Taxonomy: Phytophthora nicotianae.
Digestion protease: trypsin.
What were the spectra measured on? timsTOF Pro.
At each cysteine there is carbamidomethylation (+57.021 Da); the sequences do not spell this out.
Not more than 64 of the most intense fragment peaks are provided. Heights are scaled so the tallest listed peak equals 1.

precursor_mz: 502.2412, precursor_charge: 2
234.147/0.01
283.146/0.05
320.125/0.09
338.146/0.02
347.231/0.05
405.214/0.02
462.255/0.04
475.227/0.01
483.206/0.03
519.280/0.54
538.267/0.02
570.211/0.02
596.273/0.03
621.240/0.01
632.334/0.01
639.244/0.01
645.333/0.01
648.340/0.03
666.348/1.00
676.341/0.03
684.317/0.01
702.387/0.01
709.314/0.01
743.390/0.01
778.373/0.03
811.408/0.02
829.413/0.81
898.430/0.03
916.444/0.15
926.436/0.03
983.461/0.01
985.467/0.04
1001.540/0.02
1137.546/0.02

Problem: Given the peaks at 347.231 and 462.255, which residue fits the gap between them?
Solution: Here the gap is 115.024, a match for aspartate (D) with its residue mass of 115.027.

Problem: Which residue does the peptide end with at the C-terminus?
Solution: K (lysine).

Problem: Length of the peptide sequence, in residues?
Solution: Peptide length = 9 residues.

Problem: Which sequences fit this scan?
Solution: SSYFGDLSK (99%)

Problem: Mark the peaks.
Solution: y2 at 234.15, y3 at 347.23, y4 at 462.26, y5 at 519.28, y6 at 666.35, y7 at 829.41, y8 at 916.44, y6-H2O at 648.34, y7-H2O at 811.41, y8-H2O at 898.43, b3-H2O at 320.13, b6-H2O at 639.24

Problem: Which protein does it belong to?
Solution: Uncharacterized protein (AM587_10013415, A0A0W8C1X1), residues 228 to 236 (not unique: other genes encoding it, 3).

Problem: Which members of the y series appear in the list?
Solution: y2, y3, y4, y5, y6, y7 and y8.